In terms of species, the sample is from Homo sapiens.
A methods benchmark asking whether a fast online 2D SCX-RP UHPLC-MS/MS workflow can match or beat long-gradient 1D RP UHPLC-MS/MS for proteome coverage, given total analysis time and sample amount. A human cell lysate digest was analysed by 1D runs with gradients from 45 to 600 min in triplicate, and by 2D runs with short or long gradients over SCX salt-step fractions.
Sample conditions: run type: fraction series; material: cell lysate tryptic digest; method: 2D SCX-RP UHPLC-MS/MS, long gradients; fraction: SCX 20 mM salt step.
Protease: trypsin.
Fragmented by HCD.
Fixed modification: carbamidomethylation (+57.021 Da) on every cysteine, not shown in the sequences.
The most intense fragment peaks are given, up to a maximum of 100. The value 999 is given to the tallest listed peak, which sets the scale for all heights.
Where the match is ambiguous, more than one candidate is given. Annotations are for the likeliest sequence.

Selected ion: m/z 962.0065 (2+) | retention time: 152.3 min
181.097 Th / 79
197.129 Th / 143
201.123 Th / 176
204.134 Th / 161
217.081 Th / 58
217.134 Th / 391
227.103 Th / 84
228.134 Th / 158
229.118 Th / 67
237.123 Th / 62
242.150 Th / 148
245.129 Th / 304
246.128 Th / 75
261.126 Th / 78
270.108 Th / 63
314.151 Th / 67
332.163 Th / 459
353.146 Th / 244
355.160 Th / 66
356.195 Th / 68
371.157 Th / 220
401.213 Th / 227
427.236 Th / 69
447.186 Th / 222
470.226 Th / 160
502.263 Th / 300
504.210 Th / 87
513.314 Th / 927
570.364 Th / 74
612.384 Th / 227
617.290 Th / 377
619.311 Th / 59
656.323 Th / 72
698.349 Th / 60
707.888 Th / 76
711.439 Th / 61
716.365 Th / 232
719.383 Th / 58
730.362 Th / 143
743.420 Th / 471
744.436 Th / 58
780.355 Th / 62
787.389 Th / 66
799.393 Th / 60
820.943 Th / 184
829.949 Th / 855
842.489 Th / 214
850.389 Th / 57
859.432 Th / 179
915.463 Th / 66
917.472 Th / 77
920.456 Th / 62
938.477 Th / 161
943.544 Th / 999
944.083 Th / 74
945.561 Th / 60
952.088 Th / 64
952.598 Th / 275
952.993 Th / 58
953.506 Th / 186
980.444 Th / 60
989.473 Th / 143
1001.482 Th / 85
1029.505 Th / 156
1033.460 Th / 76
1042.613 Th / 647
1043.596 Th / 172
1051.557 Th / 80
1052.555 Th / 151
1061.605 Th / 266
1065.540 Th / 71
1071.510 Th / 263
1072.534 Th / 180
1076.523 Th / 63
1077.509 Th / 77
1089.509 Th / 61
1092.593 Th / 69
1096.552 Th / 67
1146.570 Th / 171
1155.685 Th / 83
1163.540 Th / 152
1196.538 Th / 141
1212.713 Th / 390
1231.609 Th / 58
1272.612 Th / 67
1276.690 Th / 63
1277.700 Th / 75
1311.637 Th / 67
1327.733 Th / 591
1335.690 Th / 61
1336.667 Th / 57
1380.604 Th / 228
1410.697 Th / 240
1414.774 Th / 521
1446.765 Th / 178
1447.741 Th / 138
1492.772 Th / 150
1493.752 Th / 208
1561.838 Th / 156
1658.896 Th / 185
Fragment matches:
- 197.129: internal-VP
- 201.123: internal-VT
- 217.134: internal-PF-CO
- 237.123: a2
- 242.150: internal-QL
- 245.129: internal-PF
- 314.151: internal-PFS-H2O
- 332.163: internal-PFS
- 427.236: internal-VMVP
- 447.186: internal-PFSN[+0.9840]
- 504.210: internal-PFSN[+0.9840]G
- 513.314: y4
- 612.384: y5
- 617.290: internal-PFSN[+0.9840]GL
- 707.888: y13++
- 743.420: y6
- 820.943: y15-H2O++
- 829.949: y15++
- 842.489: y7
- 943.544: y8
- 952.993: p-H2O++
- 953.506: p-NH3++
- 1042.613: y9
- 1155.685: y10
- 1212.713: y11
- 1311.637: b12
- 1327.733: y12
- 1410.697: b13
- 1414.774: y13
- 1561.838: y14
- 1658.896: y15
Best candidate: YTPFSN[+0.9840]GLVTVMVPQLR
P(correct): 99%
PTMs: deamidation on N6
Molecular formula: C88H139N21O25S
Precursor error: +0.7 ppm
Explained intensity: 55%
Protein match: GATOR2 complex protein WDR59 (WDR59, Q6PJI9)
Organism: Homo sapiens
Precursor neutral mass: 1921.998 Da
Order not fixed by the main ion series: Y1-T2, P14-R17